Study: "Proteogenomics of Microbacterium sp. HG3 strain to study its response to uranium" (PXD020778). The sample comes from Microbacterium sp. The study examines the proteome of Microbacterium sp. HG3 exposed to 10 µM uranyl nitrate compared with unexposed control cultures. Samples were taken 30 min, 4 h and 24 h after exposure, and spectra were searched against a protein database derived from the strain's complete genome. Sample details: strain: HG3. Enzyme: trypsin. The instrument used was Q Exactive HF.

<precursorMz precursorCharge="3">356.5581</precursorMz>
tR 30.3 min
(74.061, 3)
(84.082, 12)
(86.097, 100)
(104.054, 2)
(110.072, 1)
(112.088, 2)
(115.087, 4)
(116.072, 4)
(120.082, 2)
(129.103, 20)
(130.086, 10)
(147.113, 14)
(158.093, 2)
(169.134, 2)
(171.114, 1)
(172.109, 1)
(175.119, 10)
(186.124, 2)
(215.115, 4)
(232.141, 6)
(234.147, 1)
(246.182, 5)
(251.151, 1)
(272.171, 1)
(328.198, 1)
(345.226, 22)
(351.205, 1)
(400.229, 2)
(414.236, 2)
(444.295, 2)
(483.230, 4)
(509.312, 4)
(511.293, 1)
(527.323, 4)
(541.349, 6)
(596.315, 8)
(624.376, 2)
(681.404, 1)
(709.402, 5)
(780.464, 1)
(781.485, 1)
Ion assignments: 86.097 [imm. L/I], 345.226 [y3], 84.082 [imm. K-NH3], 175.119 [y1], 232.141 [y2], 541.349 [y5], 215.115 [y2-NH3], 527.323 [b5], 509.312 [b5-H2O], 186.124 [internal GK], 158.093 [y1-NH3], 112.088 [imm. R-NH3], 414.236 [internal GKLD], 624.376 [b6], 444.295 [y4], 328.198 [y3-NH3], 171.114 [b2]
Possible sequences:
#1 LGKLDPVIGR (confidence 99%)
Modified residues: none
Calculated monoisotopic mass: 1066.6499 Da
Precursor error: +2.4 ppm
Bond coverage: 6 of 9
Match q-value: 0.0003
Measured neutral mass: 1066.652 Da